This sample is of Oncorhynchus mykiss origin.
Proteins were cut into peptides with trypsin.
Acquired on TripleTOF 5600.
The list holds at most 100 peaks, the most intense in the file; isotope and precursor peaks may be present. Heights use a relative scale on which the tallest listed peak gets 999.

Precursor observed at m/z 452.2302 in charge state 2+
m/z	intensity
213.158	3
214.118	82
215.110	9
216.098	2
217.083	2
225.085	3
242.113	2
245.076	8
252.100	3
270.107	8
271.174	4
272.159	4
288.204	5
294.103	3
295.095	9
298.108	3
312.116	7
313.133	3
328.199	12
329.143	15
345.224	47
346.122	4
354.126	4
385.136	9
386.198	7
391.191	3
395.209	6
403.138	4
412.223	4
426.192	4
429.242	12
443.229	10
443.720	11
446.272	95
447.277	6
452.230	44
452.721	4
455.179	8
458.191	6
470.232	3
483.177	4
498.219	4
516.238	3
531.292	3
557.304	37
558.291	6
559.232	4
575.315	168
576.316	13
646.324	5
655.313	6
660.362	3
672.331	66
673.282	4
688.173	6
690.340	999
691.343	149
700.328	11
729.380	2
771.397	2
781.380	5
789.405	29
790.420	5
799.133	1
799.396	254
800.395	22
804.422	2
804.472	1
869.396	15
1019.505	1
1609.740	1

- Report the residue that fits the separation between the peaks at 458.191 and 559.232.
  Delta = 101.041; match: threonine (T) (residue mass 101.048).

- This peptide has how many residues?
  Residues: 8.

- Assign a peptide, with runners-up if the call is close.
  1. NVDETGLR (firm, 99%)

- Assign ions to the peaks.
  214.118 -> b2, 217.083 -> internal DE-CO, 245.076 -> internal DE, 271.174 -> y2-NH3, 272.159 -> internal TGL, 288.204 -> y2, 312.116 -> b3-NH3, 328.199 -> y3-NH3, 329.143 -> b3, 345.224 -> y3, 346.122 -> internal DET, 386.198 -> y7-H2O++, 395.209 -> y7++, 429.242 -> y4-NH3, 443.229 -> precursor-H2O++, 443.720 -> precursor-NH3++, 446.272 -> y4, 447.277 -> y4 M+1, 452.230 -> precursor++, 458.191 -> b4, 557.304 -> y5-H2O, 558.291 -> y5-NH3, 559.232 -> b5, 575.315 -> y5, 576.316 -> y5 M+1, 672.331 -> y6-H2O, 690.340 -> y6, 691.343 -> y6 M+1, 771.397 -> y7-H2O, 789.405 -> y7

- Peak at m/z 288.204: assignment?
  Ion: y2. m/z: 288.204. Corresponds to the last 2 residues (LR), charge 1+.

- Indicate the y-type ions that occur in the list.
  y2, y3, y4, y5, y6 and y7.

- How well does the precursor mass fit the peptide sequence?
  From the calculated m/z, 452.2302, an error of +0.1 ppm follows.